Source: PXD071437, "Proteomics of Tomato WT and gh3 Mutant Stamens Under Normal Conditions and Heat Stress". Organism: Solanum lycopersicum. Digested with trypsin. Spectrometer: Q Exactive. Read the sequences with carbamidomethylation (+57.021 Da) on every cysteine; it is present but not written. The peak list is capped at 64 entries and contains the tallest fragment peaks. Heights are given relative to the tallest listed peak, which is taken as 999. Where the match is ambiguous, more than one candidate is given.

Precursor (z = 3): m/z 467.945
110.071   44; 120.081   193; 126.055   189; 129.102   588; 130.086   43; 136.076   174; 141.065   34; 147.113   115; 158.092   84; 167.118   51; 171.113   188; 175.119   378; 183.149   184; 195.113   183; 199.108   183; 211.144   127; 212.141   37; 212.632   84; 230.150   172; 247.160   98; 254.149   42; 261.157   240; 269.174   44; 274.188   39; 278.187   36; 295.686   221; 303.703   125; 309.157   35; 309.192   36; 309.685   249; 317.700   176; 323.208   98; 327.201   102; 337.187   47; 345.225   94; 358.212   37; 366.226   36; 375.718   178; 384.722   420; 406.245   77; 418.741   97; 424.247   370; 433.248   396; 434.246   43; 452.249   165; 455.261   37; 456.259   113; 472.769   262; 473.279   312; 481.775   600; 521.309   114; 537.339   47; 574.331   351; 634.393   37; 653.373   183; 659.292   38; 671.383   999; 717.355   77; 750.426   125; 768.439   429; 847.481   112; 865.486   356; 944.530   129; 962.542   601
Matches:
  LPTKPPPPTQAVR 99%
Modifications: none
Monoisotopic mass: 1400.8140 Da
From protein: Hyaluronan/mRNA-binding protein domain-containing protein (LOC101255921, A0A3Q7EJL3)
Residues: 50-62
What each peak is:
y6+ 671.38
y9+ 962.54
y9++ 481.78
y7+ 768.44
y7++ 384.72
y8++ 433.25
y1+ 175.12
y8-H2O++ 424.25
y8+ 865.49
y5+ 574.33
y4+ 473.28
y9-H2O++ 472.77
internal-AV 171.11
a2+ 183.15
internal-PT 199.11
internal-PP 195.11
y6-H2O+ 653.37
y7-H2O++ 375.72
b6++ 317.70
internal-TK 230.15
y9-H2O+ 944.53
b2+ 211.14
y7-H2O+ 750.43
internal-PTKPP 521.31
y4-NH3+ 456.26
y8-H2O+ 847.48
internal-PTK 327.20
internal-KPP 323.21
y3+ 345.23
y1-NH3+ 158.09
internal-PP-CO 167.12
b5+ 537.34
b5++ 269.17
y2+ 274.19
b6+ 634.39
internal-TK-H2O 212.14
internal-PTK-H2O 309.19
b7++ 366.23